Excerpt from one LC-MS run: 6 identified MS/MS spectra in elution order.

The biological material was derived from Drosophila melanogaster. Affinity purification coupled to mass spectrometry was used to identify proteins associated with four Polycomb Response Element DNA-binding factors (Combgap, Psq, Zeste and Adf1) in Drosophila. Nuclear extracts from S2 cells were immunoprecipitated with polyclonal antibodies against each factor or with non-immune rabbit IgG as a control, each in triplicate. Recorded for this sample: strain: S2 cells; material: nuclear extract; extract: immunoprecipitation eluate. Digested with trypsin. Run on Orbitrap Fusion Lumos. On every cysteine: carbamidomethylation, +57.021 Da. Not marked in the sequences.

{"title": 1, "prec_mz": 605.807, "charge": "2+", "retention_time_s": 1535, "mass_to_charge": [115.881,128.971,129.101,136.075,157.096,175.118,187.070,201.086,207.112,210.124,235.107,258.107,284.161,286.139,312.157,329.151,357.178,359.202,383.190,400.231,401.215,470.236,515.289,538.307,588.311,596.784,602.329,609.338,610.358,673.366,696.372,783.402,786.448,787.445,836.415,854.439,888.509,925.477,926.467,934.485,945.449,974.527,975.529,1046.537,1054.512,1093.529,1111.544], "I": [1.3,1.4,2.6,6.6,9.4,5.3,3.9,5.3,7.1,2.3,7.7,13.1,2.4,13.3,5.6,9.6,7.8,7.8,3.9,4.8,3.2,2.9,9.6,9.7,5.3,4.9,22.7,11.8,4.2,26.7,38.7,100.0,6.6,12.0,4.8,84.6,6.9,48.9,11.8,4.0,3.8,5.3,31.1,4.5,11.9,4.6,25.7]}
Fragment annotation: 783.40 = y7 | 854.44 = y8 | 925.48 = y9 | 696.37 = y6 | 1111.54 = y11 | 286.14 = b3 | 258.11 = internal GEA | 1054.51 = y10 | 609.34 = y5 | 538.31 = y4 | 157.10 = b2 | 357.18 = b4 | 136.08 = imm. Y | 201.09 = internal EA | 175.12 = y1 | 836.42 = y8-H2O | 1093.53 = y11-H2O | 187.07 = internal GE | 129.10 = a2
Proposed sequence: VGEAASSASYLR (near certain)

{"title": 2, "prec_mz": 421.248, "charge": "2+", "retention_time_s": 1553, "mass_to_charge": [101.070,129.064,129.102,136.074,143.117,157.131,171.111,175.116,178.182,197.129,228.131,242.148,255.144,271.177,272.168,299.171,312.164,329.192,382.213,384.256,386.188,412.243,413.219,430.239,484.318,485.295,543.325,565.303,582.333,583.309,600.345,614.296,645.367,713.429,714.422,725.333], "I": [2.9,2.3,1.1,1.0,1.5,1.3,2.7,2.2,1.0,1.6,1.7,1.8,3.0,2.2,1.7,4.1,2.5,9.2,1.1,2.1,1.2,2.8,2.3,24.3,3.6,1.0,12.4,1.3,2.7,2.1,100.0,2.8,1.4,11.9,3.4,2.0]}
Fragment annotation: 600.35 = y6 | 430.24 = y4 | 543.33 = y5 | 713.43 = y7 | 329.19 = y3 | 299.17 = b4 | 255.14 = y2-NH3 | 101.07 = a2 | 412.24 = prec-H2O^2 | 171.11 = internal IG | 582.33 = y6-H2O | 312.16 = y3-NH3 | 413.22 = y4-NH3 | 129.06 = b2 | 175.12 = y1 | 271.18 = a4 | 583.31 = y6-NH3 | 242.15 = b3 | 272.17 = y2 | 143.12 = internal IG-CO
Proposed sequence: GAIGLTGPR (near certain)

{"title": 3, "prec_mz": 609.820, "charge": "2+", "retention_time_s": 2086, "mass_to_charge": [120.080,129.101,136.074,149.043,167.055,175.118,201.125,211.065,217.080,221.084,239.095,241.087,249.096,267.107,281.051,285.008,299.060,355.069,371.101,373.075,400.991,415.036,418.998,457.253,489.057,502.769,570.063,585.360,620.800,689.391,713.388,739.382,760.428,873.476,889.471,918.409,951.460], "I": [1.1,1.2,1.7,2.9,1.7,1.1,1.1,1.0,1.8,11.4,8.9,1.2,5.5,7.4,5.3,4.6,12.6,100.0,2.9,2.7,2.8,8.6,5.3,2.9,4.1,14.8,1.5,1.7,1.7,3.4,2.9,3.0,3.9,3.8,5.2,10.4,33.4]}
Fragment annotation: 889.47 = y8 | 760.43 = y7 | 689.39 = y6 | 217.08 = b2 | 175.12 = y1
Proposed sequence: SEIEASLSQVR (very likely)

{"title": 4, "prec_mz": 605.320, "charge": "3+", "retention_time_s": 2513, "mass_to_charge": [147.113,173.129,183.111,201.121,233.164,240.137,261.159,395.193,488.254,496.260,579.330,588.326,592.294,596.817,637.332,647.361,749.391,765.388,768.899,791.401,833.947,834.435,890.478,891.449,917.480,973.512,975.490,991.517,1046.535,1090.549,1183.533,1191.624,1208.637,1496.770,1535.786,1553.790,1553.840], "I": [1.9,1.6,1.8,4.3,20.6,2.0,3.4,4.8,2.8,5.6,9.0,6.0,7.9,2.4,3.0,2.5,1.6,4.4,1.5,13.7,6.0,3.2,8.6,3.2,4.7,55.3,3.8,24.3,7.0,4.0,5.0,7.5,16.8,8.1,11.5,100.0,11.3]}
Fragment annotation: 1553.79 = y15 | 233.16 = a2 | 1535.79 = y15-H2O | 1496.77 = y14 | 592.29 = y11^2 | 833.95 = y16^2 | 917.48 = y9 | 261.16 = b2 | 834.44 = b16^2 | 596.82 = b11-H2O^2 | 147.11 = y1 | 768.90 = y15-NH3^2
Proposed sequence: FIGSLLHEQGQGADTIK (very likely)

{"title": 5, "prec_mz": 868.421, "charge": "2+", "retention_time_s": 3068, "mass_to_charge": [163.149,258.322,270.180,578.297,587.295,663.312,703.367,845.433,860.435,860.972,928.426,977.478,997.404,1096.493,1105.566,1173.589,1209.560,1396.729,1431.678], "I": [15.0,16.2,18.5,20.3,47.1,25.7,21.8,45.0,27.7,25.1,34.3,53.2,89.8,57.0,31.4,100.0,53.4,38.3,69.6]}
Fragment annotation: 997.40 = y8 | 1096.49 = y9 | 1209.56 = y10 | 270.18 = b3
Proposed sequence: GLVEQLVNNCDM(+15.99)SIK (very likely)

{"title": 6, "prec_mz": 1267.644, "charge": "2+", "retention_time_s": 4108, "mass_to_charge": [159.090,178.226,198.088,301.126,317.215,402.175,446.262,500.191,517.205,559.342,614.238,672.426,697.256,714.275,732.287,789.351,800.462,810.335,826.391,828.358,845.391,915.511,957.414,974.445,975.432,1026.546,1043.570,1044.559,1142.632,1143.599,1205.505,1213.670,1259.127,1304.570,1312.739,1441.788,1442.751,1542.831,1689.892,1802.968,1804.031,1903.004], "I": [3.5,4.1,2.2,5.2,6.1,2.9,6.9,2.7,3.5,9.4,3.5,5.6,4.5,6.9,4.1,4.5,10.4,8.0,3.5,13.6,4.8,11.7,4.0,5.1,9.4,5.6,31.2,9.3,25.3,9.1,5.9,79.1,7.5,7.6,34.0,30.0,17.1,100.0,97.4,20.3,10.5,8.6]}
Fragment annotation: 1542.83 = y14 | 1689.89 = y15 | 1213.67 = y11 | 1312.74 = y12 | 1043.57 = y9 | 1441.79 = y13 | 1142.63 = y10 | 1802.97 = y16 | 828.36 = b7-NH3 | 915.51 = y8 | 559.34 = y5 | 975.43 = b8-NH3 | 1304.57 = b11-NH3 | 1259.13 = prec-NH3^2 | 446.26 = y4 | 714.28 = b6-H2O | 317.22 = y3 | 1205.51 = b10-NH3 | 672.43 = y6 | 1026.55 = y9-NH3 | 301.13 = b2 | 974.45 = b8-H2O | 732.29 = b6 | 517.21 = b4 | 159.09 = imm. W | 402.18 = b3
Proposed sequence: WNTDNTLFTEVAVQDQLLEGLK (near certain)